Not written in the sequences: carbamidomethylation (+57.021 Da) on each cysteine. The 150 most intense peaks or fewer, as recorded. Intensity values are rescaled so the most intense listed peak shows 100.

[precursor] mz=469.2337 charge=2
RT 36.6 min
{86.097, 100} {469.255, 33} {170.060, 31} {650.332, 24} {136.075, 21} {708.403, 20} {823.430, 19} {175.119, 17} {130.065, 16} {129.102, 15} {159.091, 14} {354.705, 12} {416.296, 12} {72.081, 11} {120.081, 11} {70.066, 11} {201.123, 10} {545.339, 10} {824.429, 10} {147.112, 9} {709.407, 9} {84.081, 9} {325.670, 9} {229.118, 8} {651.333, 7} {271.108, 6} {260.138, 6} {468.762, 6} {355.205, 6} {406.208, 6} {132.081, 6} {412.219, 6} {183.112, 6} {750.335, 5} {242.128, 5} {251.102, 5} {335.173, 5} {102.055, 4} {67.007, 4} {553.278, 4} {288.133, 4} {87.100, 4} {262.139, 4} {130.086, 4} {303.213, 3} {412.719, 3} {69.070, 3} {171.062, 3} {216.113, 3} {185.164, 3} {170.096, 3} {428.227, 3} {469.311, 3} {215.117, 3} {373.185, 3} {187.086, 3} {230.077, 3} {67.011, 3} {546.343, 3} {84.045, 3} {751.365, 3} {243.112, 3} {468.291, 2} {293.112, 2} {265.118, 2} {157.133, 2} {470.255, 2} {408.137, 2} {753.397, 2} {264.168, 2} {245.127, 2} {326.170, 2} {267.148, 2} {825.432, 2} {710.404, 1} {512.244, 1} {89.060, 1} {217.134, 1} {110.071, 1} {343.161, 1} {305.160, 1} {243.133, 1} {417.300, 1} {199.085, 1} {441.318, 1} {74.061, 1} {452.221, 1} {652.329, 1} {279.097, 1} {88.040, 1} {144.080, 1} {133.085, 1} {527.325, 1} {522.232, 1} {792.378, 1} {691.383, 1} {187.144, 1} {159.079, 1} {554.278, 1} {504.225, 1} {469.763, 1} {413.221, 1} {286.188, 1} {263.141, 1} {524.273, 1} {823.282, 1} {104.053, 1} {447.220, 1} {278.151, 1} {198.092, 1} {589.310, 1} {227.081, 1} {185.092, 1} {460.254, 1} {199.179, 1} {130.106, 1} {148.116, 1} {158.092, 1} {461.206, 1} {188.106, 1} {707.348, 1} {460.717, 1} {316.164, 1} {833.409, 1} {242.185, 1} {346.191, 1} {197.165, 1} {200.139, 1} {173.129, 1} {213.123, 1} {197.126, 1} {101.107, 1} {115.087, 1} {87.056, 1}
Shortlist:
1. WTPFAGMK	0.99
PTMs: none
Elemental formula: C45H64N10O10S
Calculated mass: 936.4528 Da
Cleavages seen: 6 of 7
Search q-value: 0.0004
Protein: Dihydroorotase (NEZAVI_LOCUS7554, A0A9P0H8Z3)
Order not fixed by the main ion series: W1-T2
Explained peaks: Imm-P = 70.066, Imm-T = 74.061, Imm-K-17 = 84.081, Imm-K = 101.107, Imm-M = 104.053, Imm-F = 120.081, y1-18 = 129.102, y1-17 = 130.086, y1-18 iso1 = 130.106, y1 = 147.112, y1 iso1 = 148.116, Imm-W = 159.091, a2 = 260.138, y2 = 278.151, b2 = 288.133, y6(2+) = 325.670, y6(2+) iso1 = 326.170, y3 = 335.173, y4 = 406.208, prec-17(2+) = 460.717, y5 = 553.278, y5 iso1 = 554.278, y6 = 650.332, y6 iso1 = 651.333

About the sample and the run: Sample origin: Nezara viridula. Salivary glands from four mature females dissected, crushed and sonicated in extraction buffer; reduced, alkylated, cleaned up with a 2D Clean-Up Kit, digested in solution with trypsin; LC-MS/MS on Q Exactive Plus, positive ion mode. The enzyme used for digestion was trypsin. The experiment used Q Exactive Plus as its mass spectrometer.